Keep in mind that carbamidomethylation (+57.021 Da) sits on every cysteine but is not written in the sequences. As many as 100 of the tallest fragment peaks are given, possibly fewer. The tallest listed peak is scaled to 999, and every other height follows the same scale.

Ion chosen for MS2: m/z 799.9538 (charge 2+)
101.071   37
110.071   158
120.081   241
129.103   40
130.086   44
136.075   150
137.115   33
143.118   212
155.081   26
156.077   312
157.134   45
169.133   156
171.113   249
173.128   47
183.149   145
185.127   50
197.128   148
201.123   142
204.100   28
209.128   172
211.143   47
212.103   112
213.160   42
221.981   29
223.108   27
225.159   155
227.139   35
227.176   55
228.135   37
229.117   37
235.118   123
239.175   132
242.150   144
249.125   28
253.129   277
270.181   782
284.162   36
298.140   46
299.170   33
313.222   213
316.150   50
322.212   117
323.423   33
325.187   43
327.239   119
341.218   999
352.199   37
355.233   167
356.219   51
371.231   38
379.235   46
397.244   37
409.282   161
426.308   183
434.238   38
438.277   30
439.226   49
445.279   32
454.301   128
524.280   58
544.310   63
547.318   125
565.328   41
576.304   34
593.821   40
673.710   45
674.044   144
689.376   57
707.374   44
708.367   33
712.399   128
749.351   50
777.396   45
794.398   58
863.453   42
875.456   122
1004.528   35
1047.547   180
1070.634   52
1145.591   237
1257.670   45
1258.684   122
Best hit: GLVAIPVSIFYSVPH, near certain
Elemental formula: C78H119N17O19
Monoisotopic mass: 1597.8868 Da
Matched intensity: 62%
Backbone bonds with an ion: 9 of 14
Precursor neutral mass: 1597.893 Da
Stretches of unproven order: G1-L2, P6-I9, F10-Y11
Fragment matches: 110.071 imm H; 120.081 imm F; 136.075 imm Y; 143.118 a2+; 156.077 y1+; 157.134 internal AI-CO; 169.133 internal PV-CO; 171.113 b2+; 173.128 internal SI-CO; 183.149 internal IP-CO; 185.127 internal AI; 197.128 internal PV; 201.123 internal SI; 211.143 internal IP; 213.160 internal LV; 235.118 y2-H2O+; 253.129 y2+; 270.181 b3+; 284.162 internal PVS; 313.222 a4+; 341.218 b4+; 352.199 y3+; 397.244 internal IPVS; 426.308 a5+; 439.226 y4+; 454.301 b5+; 544.310 internal PVSIF; 707.374 internal PVSIFY; 749.351 y6+; 1145.591 y10+; 1258.684 y11+

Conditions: The sample originates from Homo sapiens. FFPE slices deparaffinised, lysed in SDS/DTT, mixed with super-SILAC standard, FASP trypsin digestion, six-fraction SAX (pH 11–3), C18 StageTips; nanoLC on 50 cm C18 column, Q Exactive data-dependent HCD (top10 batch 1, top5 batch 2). The sample: material: formalin-fixed paraffin-embedded tumor tissue; clinical group: diffuse large B-cell lymphoma; mixed: patient tumor and super-SILAC cell line standard; extract: tryptic peptides, strong anion exchange fractionation. Note that fragmentation was by HCD.